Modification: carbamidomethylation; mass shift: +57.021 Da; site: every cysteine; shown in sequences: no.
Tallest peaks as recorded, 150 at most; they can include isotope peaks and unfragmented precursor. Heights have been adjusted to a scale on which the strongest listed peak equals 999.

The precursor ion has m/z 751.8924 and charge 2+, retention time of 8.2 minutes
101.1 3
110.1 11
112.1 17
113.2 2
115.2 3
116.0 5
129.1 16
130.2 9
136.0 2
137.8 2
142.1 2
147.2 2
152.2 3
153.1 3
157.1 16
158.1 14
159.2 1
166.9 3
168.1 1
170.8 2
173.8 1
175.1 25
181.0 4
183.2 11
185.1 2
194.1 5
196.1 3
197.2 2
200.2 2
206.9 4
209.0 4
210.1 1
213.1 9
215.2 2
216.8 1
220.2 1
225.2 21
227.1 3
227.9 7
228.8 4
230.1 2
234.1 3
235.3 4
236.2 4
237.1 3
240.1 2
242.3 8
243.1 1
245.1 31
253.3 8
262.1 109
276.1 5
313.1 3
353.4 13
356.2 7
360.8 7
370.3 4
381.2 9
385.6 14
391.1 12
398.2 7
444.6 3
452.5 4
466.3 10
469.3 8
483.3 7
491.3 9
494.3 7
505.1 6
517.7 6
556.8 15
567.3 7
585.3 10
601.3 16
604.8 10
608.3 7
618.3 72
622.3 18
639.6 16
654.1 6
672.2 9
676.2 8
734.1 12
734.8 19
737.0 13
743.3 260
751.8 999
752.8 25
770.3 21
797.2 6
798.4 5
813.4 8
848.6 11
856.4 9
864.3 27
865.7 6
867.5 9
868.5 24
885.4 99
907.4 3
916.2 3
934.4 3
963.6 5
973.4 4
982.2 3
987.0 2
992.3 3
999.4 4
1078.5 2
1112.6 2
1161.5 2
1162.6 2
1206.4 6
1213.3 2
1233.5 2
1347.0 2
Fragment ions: {"129.1": "a1", "157.1": "y1-H2O", "175.1": "y1", "242.3": "a2", "245.1": "y2-NH3", "253.3": "b2-NH3", "262.1": "y2", "381.2": "b3-NH3", "391.1": "y3", "398.2": "b3", "483.3": "a4", "494.3": "b4-NH3", "601.3": "y5-NH3", "618.3": "y5", "622.3": "b5-NH3", "743.3": "precursor-H2O 2+", "770.3": "b6", "864.3": "y7", "867.5": "b7-H2O", "868.5": "b7-NH3", "885.4": "b7"}
Best hit: RLQLQMDNLESR
Estimated confidence: secure, 99%
Calculated monoisotopic mass: 1501.7671 Da
Mass error: +2.1 ppm
Share of listed intensity explained: 34%
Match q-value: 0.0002
Stretches of unproven order: R1-Q3, L4-Q5, N8-L9

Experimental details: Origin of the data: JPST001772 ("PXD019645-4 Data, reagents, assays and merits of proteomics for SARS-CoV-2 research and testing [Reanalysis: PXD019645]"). Protease used: trypsin. Data were collected on Orbitrap Fusion Lumos. Fragments were measured at unit resolution, so match them within 0.5 m/z.